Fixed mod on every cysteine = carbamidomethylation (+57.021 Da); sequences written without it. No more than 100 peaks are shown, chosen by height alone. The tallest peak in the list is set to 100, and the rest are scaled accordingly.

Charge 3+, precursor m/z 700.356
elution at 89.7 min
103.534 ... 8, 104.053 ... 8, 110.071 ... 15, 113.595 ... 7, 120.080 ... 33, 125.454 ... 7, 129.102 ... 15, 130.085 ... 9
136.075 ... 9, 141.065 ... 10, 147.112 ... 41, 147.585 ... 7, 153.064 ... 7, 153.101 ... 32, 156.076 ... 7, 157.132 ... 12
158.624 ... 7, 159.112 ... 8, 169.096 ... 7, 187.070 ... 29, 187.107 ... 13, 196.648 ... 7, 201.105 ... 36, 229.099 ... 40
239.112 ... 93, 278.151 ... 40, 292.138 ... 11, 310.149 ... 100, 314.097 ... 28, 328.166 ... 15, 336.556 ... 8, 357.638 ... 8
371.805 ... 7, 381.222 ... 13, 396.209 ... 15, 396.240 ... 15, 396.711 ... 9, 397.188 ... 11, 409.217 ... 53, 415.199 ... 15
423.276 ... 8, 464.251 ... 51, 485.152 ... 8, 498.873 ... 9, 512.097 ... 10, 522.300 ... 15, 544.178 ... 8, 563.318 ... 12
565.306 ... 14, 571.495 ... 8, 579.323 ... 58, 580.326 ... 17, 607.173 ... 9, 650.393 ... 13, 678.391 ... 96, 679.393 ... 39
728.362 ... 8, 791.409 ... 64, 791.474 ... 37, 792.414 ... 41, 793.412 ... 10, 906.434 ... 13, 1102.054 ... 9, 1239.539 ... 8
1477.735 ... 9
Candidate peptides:
1) THAVIGVLADDTDPMVSVMK (confidence 0.99)
PTMs: none | Formula: C90H151N23O30S2 | Share of listed intensity explained: 77% | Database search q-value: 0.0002 | Protein match: AAA+ ATPase domain-containing protein (bma-rpt-2, A0A0K0JBG4) | Residues: 159-178 | Taxon: Brugia malayi | Measured neutral mass: 2098.046 Da | Order not fixed by the main ion series: T1-H2, A9-T12, P14-M15, S17-V18
Fragment assignments: [(104.053, "Imm-M"), (110.071, "Imm-H"), (129.102, "y1-H2O"), (130.085, "y1-NH3"), (147.112, "y1"), (159.112, "internal VS-CO"), (169.096, "internal VS-H2O"), (187.070, "internal AD"), (187.107, "internal VS"), (201.105, "internal PM-CO"), (229.099, "internal PM"), (239.112, "b2"), (278.151, "y2"), (292.138, "b3-H2O"), (310.149, "b3"), (328.166, "internal PMV"), (381.222, "a4"), (396.209, "y7^2+"), (396.240, "b8^2+"), (396.711, "y7^2+ isotope"), (409.217, "b4"), (415.199, "internal PMVS"), (464.251, "y4"), (522.300, "b5"), (563.318, "y5"), (579.323, "b6"), (580.326, "b6 isotope"), (650.393, "a7"), (678.391, "b7"), (679.393, "b7 isotope"), (791.409, "y7"), (791.474, "b8"), (792.414, "y7 isotope"), (793.412, "y7 2nd isotope"), (906.434, "y8")]

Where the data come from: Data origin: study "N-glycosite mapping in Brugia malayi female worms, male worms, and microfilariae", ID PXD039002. Organism(s): Brugia malayi. Proteolysis: trypsin. Instrument: Q Exactive; fragmentation: HCD.